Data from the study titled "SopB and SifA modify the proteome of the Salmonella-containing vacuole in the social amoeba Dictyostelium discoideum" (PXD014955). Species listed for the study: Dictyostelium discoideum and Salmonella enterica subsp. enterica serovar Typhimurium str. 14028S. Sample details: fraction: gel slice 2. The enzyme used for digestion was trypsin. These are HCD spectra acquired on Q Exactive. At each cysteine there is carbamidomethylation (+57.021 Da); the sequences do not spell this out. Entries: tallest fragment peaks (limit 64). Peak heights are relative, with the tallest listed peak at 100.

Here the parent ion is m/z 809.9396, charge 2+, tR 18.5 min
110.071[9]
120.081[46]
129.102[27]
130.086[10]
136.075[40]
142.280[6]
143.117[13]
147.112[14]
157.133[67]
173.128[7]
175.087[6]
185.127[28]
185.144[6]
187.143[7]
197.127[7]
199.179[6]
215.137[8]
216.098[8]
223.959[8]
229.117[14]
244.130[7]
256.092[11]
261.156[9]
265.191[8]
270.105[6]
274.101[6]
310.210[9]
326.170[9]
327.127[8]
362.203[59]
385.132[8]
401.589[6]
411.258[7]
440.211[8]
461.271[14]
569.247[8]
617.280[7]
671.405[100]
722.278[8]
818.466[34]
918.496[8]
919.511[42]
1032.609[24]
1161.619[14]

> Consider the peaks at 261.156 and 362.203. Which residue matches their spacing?
Difference 101.047, in line with threonine (T) (residue mass 101.048).

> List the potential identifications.
ALDGTELTFPLVTNK, 99%

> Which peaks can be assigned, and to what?
imm(F) 120.081, y_1-H2O 129.102, y_1-NH3 130.086, y_1 147.112, a_2 157.133, b_2 185.127, internal LT-CO 187.143, internal LT-H2O 197.127, internal LT 215.137, internal TN 216.098, internal LD 229.117, y_2-NH3 244.130, internal DGT-H2O 256.092, y_2 261.156, internal DGT 274.101, internal PLV 310.210, y_3 362.203, internal PLVT 411.258, b_5-H2O 440.211, y_4 461.271, b_6-H2O 569.247, y_6 671.405, y_7 818.466, y_8 919.511, y_9 1032.609

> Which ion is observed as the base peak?
The ion observed at m/z 671.405 is y_6. It represents the last 6 residues (PLVTNK), charge 1+.